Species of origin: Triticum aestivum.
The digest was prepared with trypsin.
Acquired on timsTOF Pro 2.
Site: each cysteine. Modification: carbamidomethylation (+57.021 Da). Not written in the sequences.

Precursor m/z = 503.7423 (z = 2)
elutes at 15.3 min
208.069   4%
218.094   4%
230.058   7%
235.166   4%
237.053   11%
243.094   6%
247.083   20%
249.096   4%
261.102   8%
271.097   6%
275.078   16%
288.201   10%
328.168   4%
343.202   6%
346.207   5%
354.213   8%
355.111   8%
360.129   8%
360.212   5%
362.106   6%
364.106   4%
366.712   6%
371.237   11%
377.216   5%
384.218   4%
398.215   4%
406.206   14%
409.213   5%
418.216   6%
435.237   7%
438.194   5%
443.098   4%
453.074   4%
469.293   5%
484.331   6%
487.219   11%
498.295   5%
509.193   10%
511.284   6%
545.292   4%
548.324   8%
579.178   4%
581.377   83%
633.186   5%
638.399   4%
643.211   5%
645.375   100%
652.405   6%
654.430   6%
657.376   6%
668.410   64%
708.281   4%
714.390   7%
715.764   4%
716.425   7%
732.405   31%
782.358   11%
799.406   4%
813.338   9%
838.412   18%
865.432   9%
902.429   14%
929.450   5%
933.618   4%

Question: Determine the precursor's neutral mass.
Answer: The m/z less the proton mass (1.00728), all multiplied by 2, is 1005.470 Da.

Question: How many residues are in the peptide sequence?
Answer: 8 residues in total.

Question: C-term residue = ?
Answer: Arginine, written R.

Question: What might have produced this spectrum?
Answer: NCSPLM[Oxidation]LR
Confidence: 0.98
Other candidates: n/a

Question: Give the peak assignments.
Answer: a2 at 247.083 | b2 at 275.078 | y2 at 288.201 | b3 at 362.106 | y6 2+ at 366.712 | y3-CH4SO at 371.237 | y3-NH3 at 418.216 | y3 at 435.237 | y4 at 548.324 | y5-CH4SO at 581.377 | y5 at 645.375 | y6-CH4SO at 668.410 | y6-H2O at 714.390 | y6 at 732.405

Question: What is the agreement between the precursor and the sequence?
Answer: Error -3.5 ppm vs. calculated m/z 503.7441.

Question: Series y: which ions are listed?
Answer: y2, y3, y4, y5 and y6.